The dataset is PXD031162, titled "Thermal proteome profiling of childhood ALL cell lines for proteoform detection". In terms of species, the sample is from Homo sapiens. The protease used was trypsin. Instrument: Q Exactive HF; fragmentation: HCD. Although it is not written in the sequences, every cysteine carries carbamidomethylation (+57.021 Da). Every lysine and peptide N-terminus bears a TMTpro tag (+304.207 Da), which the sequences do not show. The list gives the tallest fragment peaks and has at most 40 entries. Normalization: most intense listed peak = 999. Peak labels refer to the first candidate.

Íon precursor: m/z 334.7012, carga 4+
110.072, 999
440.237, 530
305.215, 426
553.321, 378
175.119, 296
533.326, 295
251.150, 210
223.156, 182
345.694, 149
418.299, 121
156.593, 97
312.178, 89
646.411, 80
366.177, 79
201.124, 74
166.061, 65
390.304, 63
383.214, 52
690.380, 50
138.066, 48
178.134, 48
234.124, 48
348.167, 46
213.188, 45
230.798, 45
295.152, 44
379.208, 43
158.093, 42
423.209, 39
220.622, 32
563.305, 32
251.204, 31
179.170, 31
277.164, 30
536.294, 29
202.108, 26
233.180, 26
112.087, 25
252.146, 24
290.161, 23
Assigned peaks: [(175.119, "y1+"), (312.178, "y2+"), (156.593, "y2++"), (383.214, "y3+"), (440.237, "y4+"), (220.622, "y4++"), (553.321, "y5+"), (277.164, "y5++"), (690.380, "y6+"), (345.694, "y6++"), (230.798, "y6+++"), (418.299, "b1+"), (533.326, "b2+"), (646.411, "b3+"), (158.093, "y1-NH3+"), (295.152, "y2-NH3+"), (423.209, "y4-NH3+"), (536.294, "y5-NH3+"), (390.304, "a1+"), (223.156, "LH-CO internal"), (251.150, "LH internal"), (366.177, "DLH internal"), (379.208, "HLGA internal"), (110.072, "H immonium"), (112.087, "R-NH3 immonium"), (305.215, "tag ion")]
Rank 1: LDLHLGAHR
Estimated confidence: almost certain, 99%
Lower-ranked matches: none close
Elemental formula: C53[13C]7H99N17[15N]2O15; Share of listed intensity explained: 89%; Backbone bonds with an ion: 8 of 8; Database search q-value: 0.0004; Protein match: Zinc finger protein 672 (ZNF672, Q499Z4); Taxon: Homo sapiens; Measured neutral mass: 1334.776 Da; Order taken from the database: none